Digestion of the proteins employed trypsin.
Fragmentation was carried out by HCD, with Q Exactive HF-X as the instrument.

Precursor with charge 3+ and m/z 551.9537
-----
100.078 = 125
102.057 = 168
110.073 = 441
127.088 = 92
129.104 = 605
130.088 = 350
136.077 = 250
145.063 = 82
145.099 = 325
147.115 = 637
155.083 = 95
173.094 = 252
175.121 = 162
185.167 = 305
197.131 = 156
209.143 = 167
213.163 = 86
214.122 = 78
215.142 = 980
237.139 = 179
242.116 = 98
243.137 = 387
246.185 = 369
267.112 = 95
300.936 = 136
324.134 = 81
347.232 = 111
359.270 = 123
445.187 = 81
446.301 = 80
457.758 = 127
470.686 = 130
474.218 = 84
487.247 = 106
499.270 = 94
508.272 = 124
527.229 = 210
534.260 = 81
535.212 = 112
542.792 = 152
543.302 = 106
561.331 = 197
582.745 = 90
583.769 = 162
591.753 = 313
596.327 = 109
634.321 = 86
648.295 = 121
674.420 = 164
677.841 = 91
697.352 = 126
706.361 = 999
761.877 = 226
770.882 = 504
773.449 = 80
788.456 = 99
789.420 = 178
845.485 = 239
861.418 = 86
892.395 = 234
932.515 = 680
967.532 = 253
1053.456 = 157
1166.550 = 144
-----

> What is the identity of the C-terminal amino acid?
K, lysine.

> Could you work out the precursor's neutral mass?
Subtract 1.00728 from the m/z and multiply the result by 3: 1652.839 Da.

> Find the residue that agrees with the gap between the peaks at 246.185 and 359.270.
The spacing comes out at 113.085. That corresponds to leucine or isoleucine (L/I), residue mass 113.084.

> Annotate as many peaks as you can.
{"imm E": 102.057, "imm H": 110.073, "y1-H2O+": 129.104, "y1-NH3+": 130.088, "imm Y": 136.077, "internal GS": 145.063, "y1+": 147.115, "internal LV-CO": 185.167, "internal LV": 213.163, "a2+": 215.142, "b2+": 243.137, "y2+": 246.185, "y3+": 359.270, "internal GSYH": 445.187, "b11-H2O++": 582.745, "b11++": 591.753, "b12++": 648.295, "y13-H2O++": 697.352, "y13++": 706.361, "y14-H2O++": 761.877, "y14++": 770.882, "y7+": 773.449, "y9+": 967.532}

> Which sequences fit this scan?
LEGSYHGHDDALLVK
P(correct): 0.99
Not ruled out: none
Probably mixed in: ATSGNIDVTVK (2+), giving b2+ 173.094, y3+ 347.232, y4+ 446.301, y5+ 561.331, y6+ 674.420, y7+ 788.456, y8+ 845.485, y9+ 932.515